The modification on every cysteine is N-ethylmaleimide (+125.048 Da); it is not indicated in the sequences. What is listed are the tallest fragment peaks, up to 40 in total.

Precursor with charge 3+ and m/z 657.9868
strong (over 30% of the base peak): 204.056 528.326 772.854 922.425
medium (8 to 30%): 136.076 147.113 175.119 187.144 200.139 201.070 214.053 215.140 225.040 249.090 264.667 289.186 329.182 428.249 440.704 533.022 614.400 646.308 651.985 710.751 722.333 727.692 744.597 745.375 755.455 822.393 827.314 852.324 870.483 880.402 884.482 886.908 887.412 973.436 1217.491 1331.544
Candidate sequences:
* KAEVTESCEDNLPQKR (confident)
Modified residues: only the fixed ones
Molecular formula: C81H134N24O31S
Monoisotopic mass: 1970.9368 Da
Share of listed intensity explained: 60%
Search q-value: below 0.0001
Precursor neutral mass: 1970.939 Da
Assigned peaks:
175.12	y1 +R
528.33	y4 +PQK
264.67	y4 2+
755.46	y6 +NL
870.48	y7 +D
722.33	y11 2+
772.85	y12 2+ +T
822.39	y13 2+ +V
886.91	y14 2+ +E
922.43	y15 2+ +A
200.14	b2 +KA
329.18	b3 +E
428.25	b4 +V
745.38	b7 +TES
973.44	b8 +C
1217.49	b10 +ED
1331.54	b11 +N
651.99	prec-H2O 3+
887.41	y14 2+ isotope

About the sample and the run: The sample was taken from Drosophila melanogaster. Sample conditions: strain: S2R+; material: cells; genotype: control knockdown (lacZ dsRNA). Proteolysis was carried out with trypsin. MS2 spectra: HCD, acquired on Q Exactive Plus.